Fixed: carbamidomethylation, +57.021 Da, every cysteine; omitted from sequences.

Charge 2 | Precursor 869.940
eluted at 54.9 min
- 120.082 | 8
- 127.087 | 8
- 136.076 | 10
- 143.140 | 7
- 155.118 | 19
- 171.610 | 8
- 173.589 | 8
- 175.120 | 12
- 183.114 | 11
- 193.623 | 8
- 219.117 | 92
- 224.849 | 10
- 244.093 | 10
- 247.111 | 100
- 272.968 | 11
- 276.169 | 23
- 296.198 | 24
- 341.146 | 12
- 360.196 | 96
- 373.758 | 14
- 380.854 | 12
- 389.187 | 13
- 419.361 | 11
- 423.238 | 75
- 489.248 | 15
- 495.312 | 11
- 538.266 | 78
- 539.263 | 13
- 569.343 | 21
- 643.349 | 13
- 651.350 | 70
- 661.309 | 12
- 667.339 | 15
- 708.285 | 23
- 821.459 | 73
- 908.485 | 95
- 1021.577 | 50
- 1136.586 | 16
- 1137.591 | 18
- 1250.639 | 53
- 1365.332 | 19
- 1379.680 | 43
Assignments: y1 +R = 175.120, y2 +T = 276.169, y3 +F = 423.238, y4 +D = 538.266, y5 +I = 651.350, y7 +GL = 821.459, y8 +S = 908.485, y9 +L = 1021.577, y10 +D = 1136.586, y11 +N = 1250.639, y12 +E = 1379.680, b2 +M(+15.99)V = 247.111, b3 +I = 360.196, b4 +E = 489.248, b2-CH4SO = 183.114, b3-CH4SO = 296.198, a2 = 219.117, int EN = 244.093, imm F = 120.082, y10 13C = 1137.591
Leading candidate: M(+15.99)VIENDLSGLIDFTR [very strong, 99%]
Intensity explained: 78%
Organism: Homo sapiens
Observed mass: 1737.865 Da

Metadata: The sample derives from Homo sapiens. The protease here was trypsin. Fragmentation: HCD.